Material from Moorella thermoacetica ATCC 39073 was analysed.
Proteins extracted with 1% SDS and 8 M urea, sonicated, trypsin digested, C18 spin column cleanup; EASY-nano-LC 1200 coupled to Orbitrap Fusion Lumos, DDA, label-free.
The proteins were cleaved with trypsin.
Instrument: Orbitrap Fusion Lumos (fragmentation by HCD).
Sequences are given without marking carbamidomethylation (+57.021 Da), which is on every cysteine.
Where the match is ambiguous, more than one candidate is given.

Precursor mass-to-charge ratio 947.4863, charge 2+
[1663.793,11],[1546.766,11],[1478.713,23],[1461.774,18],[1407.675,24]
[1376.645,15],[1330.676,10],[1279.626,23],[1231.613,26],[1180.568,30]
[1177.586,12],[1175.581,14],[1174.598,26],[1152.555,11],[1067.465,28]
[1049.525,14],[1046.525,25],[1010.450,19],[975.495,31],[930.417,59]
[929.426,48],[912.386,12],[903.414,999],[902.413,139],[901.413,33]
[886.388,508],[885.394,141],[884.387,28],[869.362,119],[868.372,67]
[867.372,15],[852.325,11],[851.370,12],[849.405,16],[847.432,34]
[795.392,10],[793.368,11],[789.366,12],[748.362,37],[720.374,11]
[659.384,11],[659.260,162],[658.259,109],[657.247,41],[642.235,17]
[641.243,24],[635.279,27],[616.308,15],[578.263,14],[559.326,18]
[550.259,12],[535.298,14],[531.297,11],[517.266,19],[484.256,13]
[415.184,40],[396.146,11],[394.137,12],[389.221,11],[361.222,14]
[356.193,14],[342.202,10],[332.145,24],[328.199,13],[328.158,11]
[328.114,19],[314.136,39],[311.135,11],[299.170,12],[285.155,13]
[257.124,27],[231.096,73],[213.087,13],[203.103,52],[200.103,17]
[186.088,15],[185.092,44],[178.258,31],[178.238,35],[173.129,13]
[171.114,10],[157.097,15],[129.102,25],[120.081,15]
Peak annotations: y14 = 1461.774; b2 +TE = 231.096; b3 +T = 332.145; b9 = 1010.450; b10 +G = 1067.465; b12 +IV = 1279.626; b13 +Q = 1407.675; b14 +A = 1478.713; b16 +QG = 1663.793; y11-NH3(2+) = 559.326; b2-H2O = 213.087; b3-H2O = 314.136; b4-H2O = 415.184; a2 = 203.103
Best hit: TETTPDDIHGIVQAQGVL
Chance of being right: 90%
Modifications: none
Formula: C81H132N22O30
Calculated monoisotopic mass: 1892.9480 Da
Error: +5.3 ppm
Explained intensity: 11%
Bond coverage: 9 of 17
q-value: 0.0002
Observed mass: 1892.958 Da
Specificity: one end was not made by the enzyme